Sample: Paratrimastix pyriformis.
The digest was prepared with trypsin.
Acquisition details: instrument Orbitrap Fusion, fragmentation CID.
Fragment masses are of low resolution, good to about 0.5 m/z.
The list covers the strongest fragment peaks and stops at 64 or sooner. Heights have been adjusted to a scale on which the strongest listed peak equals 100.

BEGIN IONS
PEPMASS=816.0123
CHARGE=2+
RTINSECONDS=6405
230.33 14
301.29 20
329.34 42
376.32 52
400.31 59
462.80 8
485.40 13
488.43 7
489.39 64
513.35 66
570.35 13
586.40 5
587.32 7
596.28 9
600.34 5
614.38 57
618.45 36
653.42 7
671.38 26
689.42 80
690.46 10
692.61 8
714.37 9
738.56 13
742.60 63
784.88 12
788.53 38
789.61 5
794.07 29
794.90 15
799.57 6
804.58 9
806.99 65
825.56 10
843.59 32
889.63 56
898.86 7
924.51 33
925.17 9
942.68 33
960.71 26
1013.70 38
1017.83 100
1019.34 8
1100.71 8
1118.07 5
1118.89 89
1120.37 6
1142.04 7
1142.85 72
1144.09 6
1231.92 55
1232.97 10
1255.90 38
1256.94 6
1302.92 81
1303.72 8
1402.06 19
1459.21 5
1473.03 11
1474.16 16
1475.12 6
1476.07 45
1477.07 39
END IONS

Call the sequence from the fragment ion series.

The neutral mass is 1630.010 Da for the 2+ precursor at m/z 816.0123.

y series, C-terminal residue first, counted from water plus a proton (19.018):
y1 376.32: +357.30 = K(+229.16)
y2 489.39: +113.07 = L/I
y3 618.45: +129.06 = E
y4 689.42: +70.97 = A
y5 788.53: +99.11 = V
y6 889.63: +101.10 = T
y7 960.71: +71.08 = A
y8 1017.83: +57.12 = G
y9 1118.89: +101.06 = T
y10 1231.92: +113.03 = L/I
y11 1302.92: +71.00 = A
Subtracting the last y ion from MH+: 328.10 = V with the terminal +229.16

b ladder, read from the N-terminal end, beginning with a proton (1.007):
b1 329.34: +328.33 = V with the terminal +229.16
b2 400.31: +70.97 = A
b3 513.35: +113.04 = L/I
b4 614.38: +101.03 = T
b5 671.38: +57.00 = G
b6 742.60: +71.22 = A
b7 843.59: +100.99 = T
b8 942.68: +99.09 = V
b9 1013.70: +71.02 = A
b10 1142.85: +129.15 = E
b11 1255.90: +113.05 = L/I
Whole peptide (MH+, less water) minus the last b ion: 357.11 = K(+229.16)

Assigned peptide [TMT6plex]-VALTGATVAEIK[TMT6plex], theoretical mass 1630.007 Da. Telling L from I takes more than these masses.

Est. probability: 99%
Peak labels:
- y1, 376.32
- y2, 489.39
- y3, 618.45
- y4, 689.42
- y5, 788.53
- y6, 889.63
- y7, 960.71
- y8, 1017.83
- y9, 1118.89
- y10, 1231.92
- y11, 1302.92
- b1, 329.34
- b2, 400.31
- b3, 513.35
- b4, 614.38
- b5, 671.38
- b6, 742.60
- b7, 843.59
- b8, 942.68
- b9, 1013.70
- b10, 1142.85
- b11, 1255.90
- y3-H2O, 600.34
- y9-H2O, 1100.71
- b4-H2O, 596.28
- b5-H2O, 653.42
- b7-H2O, 825.56
- a1, 301.29
- a3, 485.40
- a4, 586.40
- prec-H2O 2+, 806.99
- y4 isotope, 690.46
- y5 isotope, 789.61
- y10 isotope, 1232.97
- b11 isotope, 1256.94
- y11 isotope, 1303.72